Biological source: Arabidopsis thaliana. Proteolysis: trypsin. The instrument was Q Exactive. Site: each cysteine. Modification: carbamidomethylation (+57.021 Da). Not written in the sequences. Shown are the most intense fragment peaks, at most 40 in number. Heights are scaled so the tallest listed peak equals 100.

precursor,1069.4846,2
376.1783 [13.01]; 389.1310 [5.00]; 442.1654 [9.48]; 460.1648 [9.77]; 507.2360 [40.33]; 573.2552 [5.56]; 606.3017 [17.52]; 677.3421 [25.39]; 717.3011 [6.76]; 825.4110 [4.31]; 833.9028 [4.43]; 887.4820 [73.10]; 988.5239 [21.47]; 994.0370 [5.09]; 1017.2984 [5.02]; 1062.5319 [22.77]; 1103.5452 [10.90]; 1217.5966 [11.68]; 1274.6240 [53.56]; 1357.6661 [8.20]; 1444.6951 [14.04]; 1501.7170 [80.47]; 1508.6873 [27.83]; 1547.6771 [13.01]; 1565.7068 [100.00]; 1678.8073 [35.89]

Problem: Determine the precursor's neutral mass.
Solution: That works out to 2136.955 Da: (m/z − 1.00728) × 2.

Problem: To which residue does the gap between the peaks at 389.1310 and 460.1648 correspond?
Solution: The gap is 71.0338, which matches alanine (A), residue mass 71.0371.

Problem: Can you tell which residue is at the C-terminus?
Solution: That is arginine (R).

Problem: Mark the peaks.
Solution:
389.13 → b4
442.17 → b5-H2O
460.16 → b5
507.24 → y4
573.26 → b6
606.30 → y5
677.34 → y6
717.30 → b8
887.48 → y8
988.52 → y9
1103.55 → y10
1217.60 → y11
1274.62 → y12
1444.70 → y14-CH4SO
1501.72 → y15-CH4SO
1508.69 → y14
1547.68 → y15-H2O
1565.71 → y15
1678.81 → y16

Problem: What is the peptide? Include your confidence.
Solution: {"DGSEALGSM[+15.9949]GNDTPLAVMSNR": "99%"}

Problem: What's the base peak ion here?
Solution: Assignment for m/z 1565.7068: y15, i.e. the last 15 residues (GSMGNDTPLAVMSNR), charge 1+.

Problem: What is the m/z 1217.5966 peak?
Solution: The peak at m/z 1217.5966 is assigned to y11, which represents the last 11 residues (NDTPLAVMSNR), charge 1+.

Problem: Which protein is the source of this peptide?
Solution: Glutamate synthase 1 [NADH], chloroplastic (GLT1, Q9LV03), residues 614 to 634 (not unique: other genes encoding it, 3).

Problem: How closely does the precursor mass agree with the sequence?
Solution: The expected m/z is 1069.4781, making the error +6.1 ppm.